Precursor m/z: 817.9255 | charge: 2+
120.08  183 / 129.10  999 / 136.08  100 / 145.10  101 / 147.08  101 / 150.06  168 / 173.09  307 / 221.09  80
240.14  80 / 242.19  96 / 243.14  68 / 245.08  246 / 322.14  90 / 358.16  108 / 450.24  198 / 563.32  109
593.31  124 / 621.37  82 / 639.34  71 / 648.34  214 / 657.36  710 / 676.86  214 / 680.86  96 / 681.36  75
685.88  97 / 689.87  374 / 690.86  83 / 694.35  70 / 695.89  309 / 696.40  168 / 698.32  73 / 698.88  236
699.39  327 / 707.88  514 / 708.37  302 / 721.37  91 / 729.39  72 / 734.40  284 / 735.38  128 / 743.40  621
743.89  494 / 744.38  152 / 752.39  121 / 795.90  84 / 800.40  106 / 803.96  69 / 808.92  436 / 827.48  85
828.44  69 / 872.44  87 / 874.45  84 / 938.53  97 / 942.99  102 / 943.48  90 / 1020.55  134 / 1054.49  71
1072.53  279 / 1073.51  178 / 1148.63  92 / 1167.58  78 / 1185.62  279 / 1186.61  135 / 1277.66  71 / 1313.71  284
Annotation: 145.10 = TA-CO internal, 150.06 = y1, 173.09 = TA internal, 221.09 = y2, 242.19 = LK internal, 245.08 = b2, 322.14 = y3, 358.16 = b3, 450.24 = y4, 563.32 = y5, 593.31 = b10^2, 648.34 = b11-H2O^2, 657.36 = b11^2, 695.89 = y12^2, 698.88 = b12-H2O^2, 699.39 = b12-H2O^2 13C, 707.88 = b12^2, 734.40 = b13-H2O^2, 743.40 = b13^2, 808.92 = precursor-H2O^2, 872.44 = b7, 943.48 = b8, 1020.55 = y9, 1072.53 = b9, 1148.63 = y10, 1185.62 = b10, 1313.71 = b11
Matches:
1. EDLEKTRAELKTAM (0.99)
Mods: none | Elemental formula: C68H119N19O25S | Calculated monoisotopic mass: 1633.8345 Da | Mass error: +1.2 ppm | Share of listed intensity explained: 54% | Protein's organism: Homo sapiens | Neutral mass: 1633.836 Da | Order not fixed by the main ion series: E1-D2, T6-R7

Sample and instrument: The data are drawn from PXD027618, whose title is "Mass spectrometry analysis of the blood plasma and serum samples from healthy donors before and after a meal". organism=Homo sapiens. Healthy donors gave serum before a meal and 3, 5, 7 and 9 h after a meal to follow how microbiota-derived (non-human) peptides in the bloodstream change over time after food intake. Serum peptidomes were searched against a combined human and human-microbiota protein database. Sample conditions: material: blood serum; clinical group: healthy; extract: endogenous peptides (below 10 kDa ultrafiltrate, C18 desalted). Data were acquired on peptides that had not been treated with a protease. The spectra were recorded on Q Exactive HF.